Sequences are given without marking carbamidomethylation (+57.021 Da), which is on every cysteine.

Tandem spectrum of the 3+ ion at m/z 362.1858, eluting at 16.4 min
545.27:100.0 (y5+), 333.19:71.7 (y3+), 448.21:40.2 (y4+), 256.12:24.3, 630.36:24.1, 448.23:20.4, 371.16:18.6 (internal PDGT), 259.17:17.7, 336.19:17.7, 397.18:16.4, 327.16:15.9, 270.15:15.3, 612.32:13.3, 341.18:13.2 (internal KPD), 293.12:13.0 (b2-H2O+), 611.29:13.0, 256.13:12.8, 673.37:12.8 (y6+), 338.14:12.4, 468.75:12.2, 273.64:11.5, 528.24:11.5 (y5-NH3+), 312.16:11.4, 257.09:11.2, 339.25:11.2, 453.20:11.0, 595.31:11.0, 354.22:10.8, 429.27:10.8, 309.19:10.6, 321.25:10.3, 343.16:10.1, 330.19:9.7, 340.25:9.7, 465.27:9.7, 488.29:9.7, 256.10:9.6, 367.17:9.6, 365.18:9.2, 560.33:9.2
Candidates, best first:
#1 YFTKPDGTR - 0.98
Precursor error: +0.6 ppm | Intensity explained: 41% | Protein match: Glutathione hydrolase proenzyme (CCNA_00565, A0A0H3C5S0) | Position in protein: 206-214 | Species: Caulobacter vibrioides | Precursor neutral mass: 1083.536 Da

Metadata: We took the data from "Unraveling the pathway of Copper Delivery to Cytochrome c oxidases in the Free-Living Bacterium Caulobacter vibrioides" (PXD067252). Sample species: Caulobacter vibrioides NA1000. Conditions of this sample: strain: NA1000; material: whole cells. Cleavage enzyme: trypsin. Instrument used: timsTOF Pro.